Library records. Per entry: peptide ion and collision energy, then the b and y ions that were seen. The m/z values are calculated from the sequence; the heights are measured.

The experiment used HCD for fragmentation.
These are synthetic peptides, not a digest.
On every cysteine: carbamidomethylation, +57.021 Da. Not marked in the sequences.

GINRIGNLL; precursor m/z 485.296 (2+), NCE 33
• 132.10:21 = y1
• 171.11:8 = b2
• 245.19:11 = y2
• 285.16:7 = b3
• 363.21:2 = b7²⁺
• 419.75:3 = b8²⁺
• 441.26:21 = b4
• 554.34:7 = b5
• 611.36:10 = b6
• 685.44:5 = y6
• 725.41:100 = b7
• 799.48:46 = y7
• 838.49:20 = b8

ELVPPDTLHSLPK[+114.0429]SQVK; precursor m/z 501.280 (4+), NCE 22
• 243.13:6 = b2
• 342.20:2 = b3
• 400.73:3 = y6²⁺
• 461.27:1 = y4
• 500.79:1 = y8²⁺
• 501.77:3 = b9²⁺
• 521.95:5 = y13³⁺
• 554.31:100 = y14³⁺
• 587.33:5 = y15³⁺
• 782.43:6 = y13²⁺
• 800.46:4 = y6

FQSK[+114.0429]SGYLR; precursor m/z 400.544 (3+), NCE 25
• 175.12:11 = y1
• 226.14:3 = y3²⁺
• 254.65:1 = y4²⁺
• 276.13:36 = b2
• 288.20:23 = y2
• 298.16:3 = y5²⁺
• 303.16:4 = b4²⁺
• 346.67:3 = b5²⁺
• 363.17:5 = b3
• 419.23:8 = y6²⁺
• 451.27:24 = y3
• 462.75:36 = y7²⁺
• 508.29:58 = y4
• 526.78:3 = y8²⁺
• 595.32:100 = y5
• 605.30:1 = b4
• 837.46:1 = y6